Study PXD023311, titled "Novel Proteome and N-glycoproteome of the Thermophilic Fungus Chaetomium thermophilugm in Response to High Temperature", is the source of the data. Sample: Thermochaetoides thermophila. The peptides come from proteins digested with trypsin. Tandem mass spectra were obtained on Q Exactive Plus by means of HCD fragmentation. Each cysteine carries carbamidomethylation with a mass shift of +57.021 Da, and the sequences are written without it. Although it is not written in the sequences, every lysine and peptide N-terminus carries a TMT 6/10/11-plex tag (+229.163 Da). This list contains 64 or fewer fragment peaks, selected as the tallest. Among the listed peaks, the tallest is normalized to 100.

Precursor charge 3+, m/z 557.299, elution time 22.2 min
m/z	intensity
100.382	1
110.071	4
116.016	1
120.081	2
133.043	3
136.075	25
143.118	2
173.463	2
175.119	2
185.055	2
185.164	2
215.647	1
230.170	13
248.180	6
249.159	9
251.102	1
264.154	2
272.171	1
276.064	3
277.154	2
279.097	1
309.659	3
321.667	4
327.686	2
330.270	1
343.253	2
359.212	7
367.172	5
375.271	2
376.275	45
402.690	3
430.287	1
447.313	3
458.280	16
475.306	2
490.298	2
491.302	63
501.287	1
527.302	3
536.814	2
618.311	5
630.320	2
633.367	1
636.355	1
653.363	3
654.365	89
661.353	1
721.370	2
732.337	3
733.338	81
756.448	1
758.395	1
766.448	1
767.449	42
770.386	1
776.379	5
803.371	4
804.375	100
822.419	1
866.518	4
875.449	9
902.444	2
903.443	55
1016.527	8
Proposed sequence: EVCDAVLYDK
ID confidence: 99%
Could also be: n/a
Modifications: only the fixed ones
Bonds covered: 9 of 9
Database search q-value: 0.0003
Species: Chaetomium thermophilum
Precursor neutral mass: 1668.875 Da
Peaks accounted for:
b(5) 804.375
y(3) 654.365
b(4) 733.338
y(2) 491.302
b(6) 903.443
y(1) 376.275
y(4) 767.449
Imm-Y 136.075
b(2) 458.280
tag ion 230.170
a(6) 875.449
internal LY-CO 249.159
b(7) 1016.527
b(1) 359.212
a(5) 776.379
b(3) 618.311
y(5) 866.518
Imm-C(cam) 133.043
internal CD 276.064
y(3)++ 327.686
internal LY 277.154
a(2) 430.287
internal YD 279.097
y(3)-H2O 636.355
internal YD-CO 251.102